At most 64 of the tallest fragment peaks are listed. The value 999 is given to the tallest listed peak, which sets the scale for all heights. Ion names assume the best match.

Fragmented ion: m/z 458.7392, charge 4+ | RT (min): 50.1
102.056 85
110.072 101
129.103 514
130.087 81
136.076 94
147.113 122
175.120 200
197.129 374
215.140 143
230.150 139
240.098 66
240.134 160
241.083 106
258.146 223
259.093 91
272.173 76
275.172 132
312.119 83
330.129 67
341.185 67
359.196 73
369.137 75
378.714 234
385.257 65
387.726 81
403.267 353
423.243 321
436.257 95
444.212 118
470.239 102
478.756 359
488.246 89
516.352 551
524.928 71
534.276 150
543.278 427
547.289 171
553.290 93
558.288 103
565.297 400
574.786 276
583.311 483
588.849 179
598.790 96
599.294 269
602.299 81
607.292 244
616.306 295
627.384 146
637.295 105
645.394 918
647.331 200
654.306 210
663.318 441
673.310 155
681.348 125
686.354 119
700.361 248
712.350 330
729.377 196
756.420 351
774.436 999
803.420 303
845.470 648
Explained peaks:
m/z 147.113: y1
m/z 275.172: y2
m/z 403.267: y3
m/z 516.352: y4
m/z 645.394: y5
m/z 774.436: y6
m/z 387.726: y6++
m/z 845.470: y7
m/z 423.243: y7++
m/z 129.103: y1-H2O
m/z 130.087: y1-NH3
m/z 258.146: y2-NH3
m/z 385.257: y3-H2O
m/z 627.384: y5-H2O
m/z 756.420: y6-H2O
m/z 378.714: y6-H2O++
m/z 478.756: y8-H2O++
m/z 543.278: y9-NH3++
m/z 583.311: b5-H2O
m/z 712.350: b6-H2O
m/z 102.056: a1
m/z 215.140: a2
m/z 230.150: int TK
m/z 241.083: int EE-H2O
m/z 259.093: int EE
m/z 312.119: int EAE-H2O
m/z 330.129: int EAE
m/z 341.185: int TKE-H2O
m/z 359.196: int TKE
Ranking:
  ELTKEEQEAEELKQK, confident, 99%
PTMs: none
Formula: C77H130N20O31
Share of listed intensity explained: 57%
Species: Toxoplasma gondii
Observed mass: 1830.928 Da
Order not fixed by the main ion series: E1-E8

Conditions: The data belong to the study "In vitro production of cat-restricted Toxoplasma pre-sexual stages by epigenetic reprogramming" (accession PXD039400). The study's record names Homo sapiens and Toxoplasma gondii RH. Recorded for this sample: strain: RH AP2XII-1 mAID / AP2XI-2 mAID; material: infected human foreskin fibroblast cells; genotype: AP2XII-1 and AP2XI-2 conditional double knockdown (auxin-inducible degron); treatment: indole-3-acetic acid (AP2 depletion); time: 48 h; medium: DMEM with 10% fetal bovine serum. Digestion enzyme: trypsin. The peptides were measured on Q Exactive HF.